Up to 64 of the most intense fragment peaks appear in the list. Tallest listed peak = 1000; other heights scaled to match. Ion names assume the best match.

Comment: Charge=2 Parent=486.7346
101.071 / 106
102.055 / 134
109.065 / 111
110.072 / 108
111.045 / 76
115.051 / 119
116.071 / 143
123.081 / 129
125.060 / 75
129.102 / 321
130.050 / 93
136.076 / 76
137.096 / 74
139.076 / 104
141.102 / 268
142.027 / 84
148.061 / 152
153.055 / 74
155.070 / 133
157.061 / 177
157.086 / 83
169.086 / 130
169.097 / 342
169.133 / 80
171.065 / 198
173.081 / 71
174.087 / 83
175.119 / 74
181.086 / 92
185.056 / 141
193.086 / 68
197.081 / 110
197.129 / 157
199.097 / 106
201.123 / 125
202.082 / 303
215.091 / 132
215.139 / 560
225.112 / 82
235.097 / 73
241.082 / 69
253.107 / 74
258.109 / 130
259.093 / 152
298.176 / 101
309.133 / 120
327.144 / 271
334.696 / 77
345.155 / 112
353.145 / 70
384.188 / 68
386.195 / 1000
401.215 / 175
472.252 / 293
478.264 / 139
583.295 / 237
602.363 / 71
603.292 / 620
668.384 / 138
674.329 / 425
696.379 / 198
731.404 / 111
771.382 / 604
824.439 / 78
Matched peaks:
102.055  imm. E
130.050  y1-H2O
148.061  y1
174.087  a2
185.056  b2-NH3
202.082  b2
353.145  b4-NH3
384.188  y3-NH3
386.195  y7++
401.215  y3
472.252  y4
603.292  y5
674.329  y6
771.382  y7
Ranked matches:
1) SNPAMAPRE: 0.99
PTMs: none
Molecular formula: C39H65N13O14S
Theoretical neutral mass: 971.4495 Da
Explained intensity: 38%
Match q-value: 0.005
Order not shown by the fragments: S1-N2, P7-R8

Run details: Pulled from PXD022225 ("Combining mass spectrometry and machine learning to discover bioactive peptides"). Material from Mus musculus was analysed. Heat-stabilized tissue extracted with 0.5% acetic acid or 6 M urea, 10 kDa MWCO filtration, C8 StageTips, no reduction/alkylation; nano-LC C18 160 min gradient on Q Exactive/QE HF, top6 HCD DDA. These are peptides measured without any protease digest. Fragmentation was done with HCD.